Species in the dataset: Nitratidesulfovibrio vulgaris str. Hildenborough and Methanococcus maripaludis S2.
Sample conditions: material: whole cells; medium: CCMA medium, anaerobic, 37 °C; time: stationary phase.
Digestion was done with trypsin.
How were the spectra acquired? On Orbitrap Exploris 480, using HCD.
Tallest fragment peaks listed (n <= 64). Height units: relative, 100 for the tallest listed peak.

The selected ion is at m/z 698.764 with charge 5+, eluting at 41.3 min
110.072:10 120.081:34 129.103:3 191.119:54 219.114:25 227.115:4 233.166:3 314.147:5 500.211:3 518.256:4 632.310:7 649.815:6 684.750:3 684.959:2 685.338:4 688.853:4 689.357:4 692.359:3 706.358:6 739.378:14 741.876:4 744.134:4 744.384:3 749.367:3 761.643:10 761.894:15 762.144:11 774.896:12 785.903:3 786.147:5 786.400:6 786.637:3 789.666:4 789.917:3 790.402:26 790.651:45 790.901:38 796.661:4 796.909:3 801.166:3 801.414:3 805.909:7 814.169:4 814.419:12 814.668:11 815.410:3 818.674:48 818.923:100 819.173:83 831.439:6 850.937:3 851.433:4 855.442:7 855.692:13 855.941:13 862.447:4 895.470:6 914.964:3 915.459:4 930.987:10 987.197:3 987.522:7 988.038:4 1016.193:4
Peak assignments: y2 +HA (227.12); y3 +S (314.15); y5 +GE (500.21); y11++ (632.31); y12++ +L (688.85); y13++ +T (739.38); y14++ +A (774.90); y15++ +L (831.44); y16++ +Q (895.47); y17++ +A (930.99); y18++ +L (987.52); b2 +AF (219.11); b14++ (815.41); b15++ +A (850.94); b16++ +Q (914.96); a2 (191.12); H immonium (110.07); F immonium (120.08); y12++ isotope (689.36); b15++ isotope (851.43); b16++ isotope (915.46)
Possible identities:
- AFLDAMTREEKSHLAQLATLLDRHLEGESHA	90%
Formula: C150H241N45O49S
Calculated monoisotopic mass: 3488.7471 Da
Protein's organism: Nitratidesulfovibrio vulgaris
Neutral mass: 3488.784 Da